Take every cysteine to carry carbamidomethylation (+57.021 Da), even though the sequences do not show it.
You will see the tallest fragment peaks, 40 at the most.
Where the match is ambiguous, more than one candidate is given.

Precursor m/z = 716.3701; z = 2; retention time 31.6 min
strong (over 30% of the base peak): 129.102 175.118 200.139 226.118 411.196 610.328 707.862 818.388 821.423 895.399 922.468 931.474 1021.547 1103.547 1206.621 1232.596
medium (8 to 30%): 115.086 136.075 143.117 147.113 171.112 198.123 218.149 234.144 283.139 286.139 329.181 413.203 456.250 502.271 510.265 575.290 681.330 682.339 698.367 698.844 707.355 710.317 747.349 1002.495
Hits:
* AKETALAADEDVAK - 0.99
Mods: none
Elemental formula: C60H102N16O24
Monoisotopic mass: 1430.7253 Da
Precursor error: +0.3 ppm
Share of listed intensity explained: 33%
Bonds covered: 7 of 13
From protein: RCK N-terminal domain-containing protein (MARPO_0055s0072, A0A2R6WVD4)
Taxon: Marchantia polymorpha
Ion assignments: 147.113 [y1], 218.149 [y2], 747.349 [y7], 818.388 [y8], 931.474 [y9], 1103.547 [y11], 1232.596 [y12], 200.139 [b2], 329.181 [b3], 129.102 [y1-H2O], 413.203 [b4-NH3], 707.355 [prec-H2O++], 707.862 [prec-NH3++], 286.139 [internal DVA]
Likely co-fragmented peptide: PQGQVTPNPGPPSR (2+, m/z 716.37): 175.118 [y1], 226.118 [b2], 283.139 [b3], 411.196 [b4], 510.265 [b5], 610.328 [y6], 821.423 [y8], 922.468 [y9], 1206.621 [y12]

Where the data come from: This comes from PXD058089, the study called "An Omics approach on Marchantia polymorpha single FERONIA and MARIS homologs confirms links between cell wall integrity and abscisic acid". Organism of origin: Marchantia polymorpha. Sample conditions: run type: fraction series; material: thallus with rhizoids; pooled conditions: Tak-1, Tak-2, Mpfer-1, Mpmri-1; extract: strong cation exchange fractionation; fraction: SCX fraction 5. The protease used was trypsin. Fragment spectra were generated by HCD and measured on Q Exactive Plus.